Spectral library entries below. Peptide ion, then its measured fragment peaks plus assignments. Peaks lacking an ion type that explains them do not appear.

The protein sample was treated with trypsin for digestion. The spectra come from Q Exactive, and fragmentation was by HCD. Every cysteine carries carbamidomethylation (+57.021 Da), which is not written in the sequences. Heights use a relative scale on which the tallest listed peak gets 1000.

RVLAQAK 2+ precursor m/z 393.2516
add_peak(84.045, 154) (imm Q-NH3);
add_peak(84.081, 1000) (imm K-NH3);
add_peak(86.097, 150) (imm L/I);
add_peak(101.071, 350) (imm Q);
add_peak(101.108, 91) (imm K);
add_peak(129.102, 846) (y1-H2O);
add_peak(130.086, 263) (y1-NH3);
add_peak(147.113, 380) (y1);
add_peak(200.140, 111) (y2-H2O);
add_peak(218.150, 218) (y2);
add_peak(384.741, 137) (precursor-NH3 2+);
add_peak(440.298, 162) (b4);
add_peak(540.365, 73) (a5);
add_peak(568.356, 284) (b5);
add_peak(611.398, 179) (a6);
add_peak(639.393, 186) (b6)
Probability correct: 90%